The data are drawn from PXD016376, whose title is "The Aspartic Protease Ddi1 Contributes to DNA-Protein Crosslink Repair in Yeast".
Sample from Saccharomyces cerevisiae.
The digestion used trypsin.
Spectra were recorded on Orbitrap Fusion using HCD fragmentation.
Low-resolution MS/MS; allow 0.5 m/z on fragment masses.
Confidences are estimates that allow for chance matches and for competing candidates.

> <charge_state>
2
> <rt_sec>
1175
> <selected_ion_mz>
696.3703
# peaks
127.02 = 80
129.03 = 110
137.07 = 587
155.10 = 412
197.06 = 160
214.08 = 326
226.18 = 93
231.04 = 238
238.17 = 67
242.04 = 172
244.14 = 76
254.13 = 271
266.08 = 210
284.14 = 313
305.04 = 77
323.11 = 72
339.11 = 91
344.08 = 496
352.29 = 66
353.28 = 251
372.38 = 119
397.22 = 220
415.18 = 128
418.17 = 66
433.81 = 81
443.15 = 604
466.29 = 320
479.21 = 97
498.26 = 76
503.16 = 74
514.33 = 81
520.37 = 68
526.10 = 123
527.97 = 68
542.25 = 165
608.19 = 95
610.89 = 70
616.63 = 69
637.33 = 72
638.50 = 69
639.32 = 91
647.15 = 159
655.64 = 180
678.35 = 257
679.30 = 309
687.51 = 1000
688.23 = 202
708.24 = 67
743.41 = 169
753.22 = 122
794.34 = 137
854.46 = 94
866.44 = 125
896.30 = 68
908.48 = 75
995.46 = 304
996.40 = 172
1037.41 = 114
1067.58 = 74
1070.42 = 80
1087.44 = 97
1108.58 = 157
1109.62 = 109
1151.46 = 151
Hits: {"K(+8)GESQTNIEIEK(+8)": 0.99}
PTMs: a heavy SILAC label on K1 and a heavy SILAC label on K12
Elemental formula: C45[13C]12H98N12[15N]4O23
Precursor mass error: -1.0 ppm
Matched intensity: 38%
Protein match: T-complex protein 1 subunit gamma (CCT3, P39077)
Protein's organism: Saccharomyces cerevisiae
Fragment assignments:
y1-H2O 137.07
y1 155.10
y2-H2O 266.08
y2 284.14
b3-H2O 305.04
b3 323.11
y3 397.22
b8++ 433.81
b9++ 498.26
b5-H2O 520.37
y5 or b6 639.32
p-H2O++ 687.51
b7 or y6 753.22
y7 854.46
b8 866.44
b9 995.46
b9 isotope 996.40
b10 1108.58
b10 isotope 1109.62